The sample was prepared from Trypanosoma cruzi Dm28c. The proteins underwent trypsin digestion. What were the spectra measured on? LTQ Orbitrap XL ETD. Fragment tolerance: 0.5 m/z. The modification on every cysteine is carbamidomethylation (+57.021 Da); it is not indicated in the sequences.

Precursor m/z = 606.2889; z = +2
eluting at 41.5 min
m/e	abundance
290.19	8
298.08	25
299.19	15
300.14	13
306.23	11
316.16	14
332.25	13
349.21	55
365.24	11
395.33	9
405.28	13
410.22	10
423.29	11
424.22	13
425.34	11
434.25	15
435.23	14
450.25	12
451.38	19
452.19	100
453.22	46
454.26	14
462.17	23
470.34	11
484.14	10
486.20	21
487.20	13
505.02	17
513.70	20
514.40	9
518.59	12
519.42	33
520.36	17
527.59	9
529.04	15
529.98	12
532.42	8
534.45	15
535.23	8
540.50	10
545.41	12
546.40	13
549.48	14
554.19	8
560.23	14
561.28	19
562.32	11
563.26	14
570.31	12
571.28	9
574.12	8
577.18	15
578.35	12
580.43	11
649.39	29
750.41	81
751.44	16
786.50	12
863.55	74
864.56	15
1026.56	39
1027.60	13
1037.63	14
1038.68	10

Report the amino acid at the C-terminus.
That is arginine (R).

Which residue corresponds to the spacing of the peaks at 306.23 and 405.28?
The gap equals 99.05 and corresponds to valine (V), which has a residue mass of 99.07.

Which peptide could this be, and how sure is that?
NAYLTDEVMR (confidence 99%)

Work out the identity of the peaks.
306.23 (y2), 405.28 (y3), 534.45 (y4), 649.39 (y5), 750.41 (y6), 863.55 (y7), 1026.56 (y8), 549.48 (y9^2), 349.21 (b3), 462.17 (b4), 563.26 (b5), 332.25 (b3-NH3), 545.41 (b5-H2O), 434.25 (a4), 751.44 (y6 isotope), 864.56 (y7 isotope), 1027.60 (y8 isotope)

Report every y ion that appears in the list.
y2, y3, y4, y5, y6, y7, y8 and y9.

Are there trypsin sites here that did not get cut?
No, none.